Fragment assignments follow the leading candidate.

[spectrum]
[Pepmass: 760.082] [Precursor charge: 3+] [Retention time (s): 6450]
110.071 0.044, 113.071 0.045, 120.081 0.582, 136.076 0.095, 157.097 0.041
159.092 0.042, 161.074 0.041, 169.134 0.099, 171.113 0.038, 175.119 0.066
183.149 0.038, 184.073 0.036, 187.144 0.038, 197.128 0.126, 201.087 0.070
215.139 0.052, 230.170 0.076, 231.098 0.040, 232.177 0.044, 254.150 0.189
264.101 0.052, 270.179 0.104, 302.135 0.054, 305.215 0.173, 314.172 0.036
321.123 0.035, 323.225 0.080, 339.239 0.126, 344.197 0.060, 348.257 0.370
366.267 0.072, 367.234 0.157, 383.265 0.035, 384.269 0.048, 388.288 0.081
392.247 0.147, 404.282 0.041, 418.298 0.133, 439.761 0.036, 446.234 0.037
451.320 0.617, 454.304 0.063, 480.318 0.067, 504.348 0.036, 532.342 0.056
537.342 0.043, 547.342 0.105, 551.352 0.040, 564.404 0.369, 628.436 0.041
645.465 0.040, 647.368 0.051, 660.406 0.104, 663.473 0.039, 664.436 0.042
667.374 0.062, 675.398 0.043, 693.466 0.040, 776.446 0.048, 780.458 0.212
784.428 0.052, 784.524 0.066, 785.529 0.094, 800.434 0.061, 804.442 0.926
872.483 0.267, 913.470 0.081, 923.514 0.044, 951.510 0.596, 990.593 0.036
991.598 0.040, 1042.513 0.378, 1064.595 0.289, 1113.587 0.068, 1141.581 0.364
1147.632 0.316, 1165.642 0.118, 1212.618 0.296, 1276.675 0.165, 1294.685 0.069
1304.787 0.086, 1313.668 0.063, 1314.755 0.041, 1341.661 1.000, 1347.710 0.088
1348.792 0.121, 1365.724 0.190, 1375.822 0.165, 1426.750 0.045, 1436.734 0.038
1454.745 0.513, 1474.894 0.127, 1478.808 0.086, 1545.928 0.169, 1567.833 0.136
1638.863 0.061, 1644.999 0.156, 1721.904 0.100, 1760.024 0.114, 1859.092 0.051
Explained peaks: 264.10 (y2 +MN) | 321.12 (y3 +G) | 800.43 (y8) | 1113.59 (y11 +EAL) | 418.30 (b1 +(tmtpro)-I) | 547.34 (b2 +E) | 675.40 (b3 +Q) | 804.44 (b4 +E) | 951.51 (b5 +F) | 1064.60 (b6 +L) | 1165.64 (b7 +T) | 1294.69 (b8 +E) | 1365.72 (b9 +A) | 1478.81 (b10 +L) | 1147.63 (b7-18) | 1276.68 (b8-18) | 1347.71 (b9-18) | 776.45 (a4) | 923.51 (a5) | 254.15 (int(PVG)) | 270.18 (int(VGL)) | 302.14 (int(TEA)) | 314.17 (int(EAL)) | 367.23 (int(LPVG)) | 383.27 (int(VGLI)) | 480.32 (int(PVGLI)) | 537.34 (int(PVGLIG)) | 120.08 (immonium F) | 305.22 (cleaved tag)
Putative peptide: (tmtpro)-IEQEFLTEALPVGLIGMN
Confidence: firm
Cleavages seen: 12 of 17; Protein: ribonucleoside-diphosphate reductase (Rrm2b, D4ADQ1); Precursor neutral mass: 2277.224 Da; Peptide ends: one end was not made by the enzyme; Stretches of unproven order: P11-I15, M17-N18

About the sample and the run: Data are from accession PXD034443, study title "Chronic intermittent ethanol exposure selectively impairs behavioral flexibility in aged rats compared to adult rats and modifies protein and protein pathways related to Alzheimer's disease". Sample organism: Rattus norvegicus. Recorded for this sample: material: hippocampus; time: aged (70 weeks old at start); tmt mix: ethanol gavage and water gavage rats; fraction: 3. enzyme=trypsin. Data acquired on Q Exactive HF.